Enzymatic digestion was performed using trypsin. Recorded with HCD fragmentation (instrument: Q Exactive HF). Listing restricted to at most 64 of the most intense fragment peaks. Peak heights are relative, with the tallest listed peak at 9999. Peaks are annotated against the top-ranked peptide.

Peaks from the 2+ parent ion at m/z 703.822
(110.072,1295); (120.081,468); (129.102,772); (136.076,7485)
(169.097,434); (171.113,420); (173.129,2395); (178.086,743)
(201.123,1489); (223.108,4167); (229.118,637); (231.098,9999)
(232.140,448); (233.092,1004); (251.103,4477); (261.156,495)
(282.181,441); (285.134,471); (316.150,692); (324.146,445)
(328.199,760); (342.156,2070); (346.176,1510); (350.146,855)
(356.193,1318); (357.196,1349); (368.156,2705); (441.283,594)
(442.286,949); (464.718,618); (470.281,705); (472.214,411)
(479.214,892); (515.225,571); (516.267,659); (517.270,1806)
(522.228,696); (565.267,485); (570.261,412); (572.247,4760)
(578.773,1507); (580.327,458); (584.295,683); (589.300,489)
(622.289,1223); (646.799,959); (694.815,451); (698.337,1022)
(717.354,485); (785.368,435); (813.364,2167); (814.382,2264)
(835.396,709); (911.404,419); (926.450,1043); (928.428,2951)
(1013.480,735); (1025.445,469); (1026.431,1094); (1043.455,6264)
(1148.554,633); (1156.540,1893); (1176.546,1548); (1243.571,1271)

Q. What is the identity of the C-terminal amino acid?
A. The residue is aspartate (D).

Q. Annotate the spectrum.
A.
| m/z | ion |
|---|---|
| 231.098 | y(2) +PD |
| 368.156 | y(3) +H |
| 515.225 | y(4) +F |
| 572.247 | y(5) +G |
| 814.382 | y(6) +K(gg) |
| 928.428 | y(7) +N |
| 464.718 | y(7)^2 |
| 1043.455 | y(8) +D |
| 522.228 | y(8)^2 |
| 1156.540 | y(9) +I |
| 578.773 | y(9)^2 |
| 1243.571 | y(10) +S |
| 622.289 | y(10)^2 |
| 251.103 | b(2) +YS |
| 479.214 | b(4) +ID |
| 835.396 | b(6) +NK(gg) |
| 1176.546 | b(9) +GFH |
| 350.146 | y(3)-H2O |
| 911.404 | y(7)-NH3 |
| 1025.445 | y(8)-H2O |
| 1026.431 | y(8)-NH3 |
| 570.261 | y(9)-NH3^2 |
| 233.092 | b(2)-H2O |
| 346.176 | b(3)-H2O |
| 223.108 | a(2) |
| 1148.554 | a(9) |
| 694.815 | parent-H2O^2 |
| 173.129 | int(SI-CO) |
| 201.123 | int(SI) |
| 229.118 | int(ID) |
| 285.134 | int(FH) |
| 316.150 | int(SID) |
| 342.156 | int(GFH) |
| 472.214 | int(DNK(gg)) |
| 584.295 | int(K(gg)GFH) |
| 110.072 | immonium H |
| 120.081 | immonium F |
| 136.076 | immonium Y |

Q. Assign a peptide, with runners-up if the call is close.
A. {"YSIDNK(gg)GFHPD": "99%"}

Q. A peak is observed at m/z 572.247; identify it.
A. m/z 572.247: y(5), the last 5 residues (GFHPD), charge 1+.

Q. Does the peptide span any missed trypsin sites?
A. None present.

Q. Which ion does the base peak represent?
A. m/z: 231.098 | Ion: y(2) | Description: the last 2 residues (PD), charge 1+